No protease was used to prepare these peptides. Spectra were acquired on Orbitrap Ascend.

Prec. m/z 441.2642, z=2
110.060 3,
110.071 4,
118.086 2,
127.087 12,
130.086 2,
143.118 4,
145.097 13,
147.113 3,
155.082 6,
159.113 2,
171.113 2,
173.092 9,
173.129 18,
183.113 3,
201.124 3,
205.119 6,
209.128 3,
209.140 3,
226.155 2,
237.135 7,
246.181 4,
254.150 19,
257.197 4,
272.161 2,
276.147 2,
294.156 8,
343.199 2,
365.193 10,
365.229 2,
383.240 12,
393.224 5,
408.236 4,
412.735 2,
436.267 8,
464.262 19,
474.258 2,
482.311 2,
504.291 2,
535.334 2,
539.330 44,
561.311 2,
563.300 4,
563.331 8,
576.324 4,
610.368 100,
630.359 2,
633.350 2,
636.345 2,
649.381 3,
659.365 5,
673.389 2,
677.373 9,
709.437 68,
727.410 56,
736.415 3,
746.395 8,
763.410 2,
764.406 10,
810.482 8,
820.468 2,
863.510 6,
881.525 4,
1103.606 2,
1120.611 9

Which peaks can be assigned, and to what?
110.071 imm(H)
130.086 y1-NH3
143.118 VA-CO internal
145.097 a2
147.113 y1
155.082 b2-H2O
171.113 VA internal
173.092 b2
173.129 TV-CO internal
183.113 TV-H2O internal
201.124 TV internal
209.140 VH-CO internal
237.135 VH internal
246.181 y2
254.150 b3-H2O
272.161 b3
294.156 GVH internal
343.199 b4
365.193 AGVH internal
365.229 y3-H2O
383.240 y3
393.224 GVHV internal
482.311 y4
539.330 y5
610.368 y6
636.345 b7
709.437 y7
810.482 y8
881.525 precursor

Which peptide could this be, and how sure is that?
ATVAGVHVK (confidence 0.99)
Probably co-isolated: GPPRPATSV, 2+, precursor 441.25. Ions: y1 118.086, y2 205.119, b4 408.236, y5 474.258, b6 576.324, y6 630.359, b7 677.373, y7 727.410, b8 764.406